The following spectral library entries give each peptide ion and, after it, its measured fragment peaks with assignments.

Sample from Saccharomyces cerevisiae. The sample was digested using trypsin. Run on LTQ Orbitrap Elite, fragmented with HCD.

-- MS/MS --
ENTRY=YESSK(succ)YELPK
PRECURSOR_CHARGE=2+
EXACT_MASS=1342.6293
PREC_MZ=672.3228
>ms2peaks
136.08 : 32% (immonium Y)
144.48 : 6%
145.83 : 6%
179.27 : 7%
180.18 : 6%
184.10 : 10%
214.85 : 5%
224.29 : 6%
244.17 : 32% (y2)
265.12 : 65% (a2)
293.11 : 56% (b2)
320.44 : 7%
364.22 : 6%
380.15 : 16% (b3)
439.24 : 6% (y6^2+)
442.56 : 6%
446.82 : 7%
474.70 : 6%
500.69 : 6%
515.29 : 7%
526.38 : 6%
562.97 : 6%
579.38 : 5%
649.34 : 24% (y5)
659.28 : 7%
663.32 : 14% (p-18^2+)
781.72 : 9%
964.52 : 14% (y7)
987.40 : 6% (b7)
1051.53 : 100% (y8)
1180.59 : 15% (y9)
1181.61 : 11%
1282.76 : 6%
How sure: 99%

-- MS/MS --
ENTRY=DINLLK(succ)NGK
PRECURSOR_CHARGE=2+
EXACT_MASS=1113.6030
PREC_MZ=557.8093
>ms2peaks
132.36 : 4%
153.27 : 4%
171.47 : 5%
179.63 : 5%
188.34 : 6%
194.82 : 5%
200.14 : 14% (internal-IN-28)
201.12 : 100% (a2)
209.44 : 5%
226.80 : 5%
228.13 : 9% (internal-IN)
229.12 : 35% (b2)
233.49 : 5%
249.85 : 5%
265.12 : 5%
296.08 : 5%
318.18 : 16% (y3)
343.16 : 43% (b3)
378.54 : 5%
443.76 : 9% (y7^2+)
456.24 : 18% (b4)
474.28 : 6%
524.45 : 5%
525.00 : 5%
535.30 : 5%
546.29 : 47% (y4)
574.82 : 5%
659.37 : 71% (y5)
669.36 : 6%
681.63 : 6%
695.29 : 6%
772.46 : 25% (y6)
796.09 : 6%
869.48 : 15% (y7-17)
886.50 : 97% (y7)
991.36 : 8%
1010.56 : 8%
1022.70 : 8%
How sure: 95%

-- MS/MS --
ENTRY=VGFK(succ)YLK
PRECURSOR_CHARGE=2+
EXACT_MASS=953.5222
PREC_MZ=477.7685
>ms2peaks
120.08 : 11% (immonium F)
125.51 : 4%
127.20 : 5%
129.10 : 9% (a2)
129.69 : 4%
130.09 : 4% (y1-17)
138.81 : 4%
140.01 : 4%
141.85 : 4%
143.02 : 5%
145.46 : 5%
147.11 : 12% (y1)
157.10 : 14% (b2)
187.11 : 9%
246.78 : 5%
248.68 : 4%
253.29 : 5%
260.20 : 4% (y2)
305.91 : 4%
399.72 : 9% (y5^2+)
418.22 : 5%
423.26 : 9% (y3)
427.76 : 11%
428.73 : 5%
588.86 : 5%
597.12 : 6%
614.84 : 5%
648.20 : 5%
651.38 : 17% (y4)
652.37 : 9%
735.01 : 5%
755.44 : 5%
769.39 : 14%
798.44 : 25% (y5)
834.46 : 5%
855.46 : 100% (y6)
How sure: 99%

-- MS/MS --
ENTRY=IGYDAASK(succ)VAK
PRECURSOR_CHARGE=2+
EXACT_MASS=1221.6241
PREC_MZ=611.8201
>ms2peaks
136.08 : 34% (immonium Y)
147.11 : 4% (y1)
171.11 : 16% (b2)
218.15 : 10% (y2)
221.08 : 11%
239.09 : 13%
279.10 : 13% (internal-YD)
281.05 : 5%
299.06 : 13%
317.22 : 7% (y3)
334.18 : 8% (b3)
336.12 : 8% (internal-GYD)
350.14 : 4% (internal-YDA)
355.07 : 71%
356.07 : 81%
357.07 : 34%
371.10 : 4%
372.10 : 4%
374.08 : 4%
407.16 : 5% (internal-GYDA)
415.04 : 5%
416.04 : 12%
449.20 : 19% (b4)
478.20 : 6%
490.06 : 6%
491.06 : 5%
520.25 : 6% (b5)
526.77 : 17% (y9^2+)
545.33 : 5% (y4)
561.82 : 6%
578.13 : 4%
602.82 : 5% (p-18^2+)
632.36 : 26% (y5)
703.40 : 42% (y6)
774.44 : 43% (y7)
889.46 : 69% (y8)
944.53 : 5%
1052.53 : 35% (y9)
1053.52 : 7%
1109.55 : 100% (y10)
How sure: 99%

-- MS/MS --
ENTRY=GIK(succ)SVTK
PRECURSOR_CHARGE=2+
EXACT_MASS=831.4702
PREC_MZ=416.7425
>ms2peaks
130.09 : 3% (y1-17)
143.12 : 49% (a2)
147.11 : 6% (y1)
171.11 : 12% (b2)
184.10 : 10%
201.12 : 2% (internal-VT)
206.83 : 2%
235.80 : 2%
248.16 : 11% (y2)
253.88 : 2%
265.82 : 3%
301.12 : 2%
331.69 : 7% (y5^2+)
341.01 : 3%
344.98 : 5%
345.98 : 10%
347.23 : 4% (y3)
353.53 : 3%
366.73 : 13%
381.22 : 4% (b3-18)
388.23 : 11% (y6^2+)
397.21 : 3%
398.73 : 3%
399.23 : 8% (b3)
407.74 : 4% (p-18^2+)
427.16 : 2%
428.29 : 4%
434.26 : 24% (y4)
435.04 : 3%
435.27 : 4%
451.50 : 2%
468.25 : 4% (b4-18)
562.36 : 5%
562.82 : 3%
607.34 : 4%
644.37 : 4% (y5-18)
662.37 : 100% (y5)
668.99 : 3%
701.39 : 6%
755.87 : 2%
How sure: 99%